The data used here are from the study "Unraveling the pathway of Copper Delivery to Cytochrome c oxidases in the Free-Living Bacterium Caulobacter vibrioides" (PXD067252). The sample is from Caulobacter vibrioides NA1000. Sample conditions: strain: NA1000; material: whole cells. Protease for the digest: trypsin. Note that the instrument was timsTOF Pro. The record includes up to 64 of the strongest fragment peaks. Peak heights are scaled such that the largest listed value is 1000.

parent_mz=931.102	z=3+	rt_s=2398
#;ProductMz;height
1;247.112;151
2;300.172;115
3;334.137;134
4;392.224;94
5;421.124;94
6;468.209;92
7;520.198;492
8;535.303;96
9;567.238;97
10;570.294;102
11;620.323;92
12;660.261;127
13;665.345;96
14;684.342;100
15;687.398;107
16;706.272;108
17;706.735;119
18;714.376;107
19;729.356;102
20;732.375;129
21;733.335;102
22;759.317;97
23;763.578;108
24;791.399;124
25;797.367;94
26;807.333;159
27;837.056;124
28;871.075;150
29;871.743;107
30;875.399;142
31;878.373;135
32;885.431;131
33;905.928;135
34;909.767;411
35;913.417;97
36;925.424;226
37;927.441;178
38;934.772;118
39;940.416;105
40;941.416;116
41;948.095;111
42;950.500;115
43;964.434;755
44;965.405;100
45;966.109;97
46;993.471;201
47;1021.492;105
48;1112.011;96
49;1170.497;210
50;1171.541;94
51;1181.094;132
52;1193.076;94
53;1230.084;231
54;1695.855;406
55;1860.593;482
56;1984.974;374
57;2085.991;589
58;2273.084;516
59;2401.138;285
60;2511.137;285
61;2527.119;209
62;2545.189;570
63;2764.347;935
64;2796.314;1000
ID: M(+15.99)VSGEWTGTMNLTEPHC(+57.02)GTDLGLLR
Assignment confidence: 90%
PTMs: oxidation on M1 and carbamidomethylation on C17 | Molecular formula: C117H187N33O40S3 | Explained intensity: 31% | Backbone bonds with an ion: 10 of 24 | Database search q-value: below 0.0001 | Protein match: 3-methylmercaptopropionyl-CoA dehydrogenase (CCNA_00078, A0A0H3C3Q3) | Stretches of unproven order: M1-V2, G8-T9, L12-T13, E14-R25
Fragment matches: 247.112 b2 | 334.137 b3 | 520.198 b5 | 684.342 y12(2+) | 791.399 y14(2+) | 807.333 b7 | 909.767 parent-CH4SO(3+) | 925.424 parent-NH3(3+) | 965.405 b9 | 1695.855 y15 | 1984.974 y18 | 2085.991 y19 | 2401.138 y21 | 2545.189 y23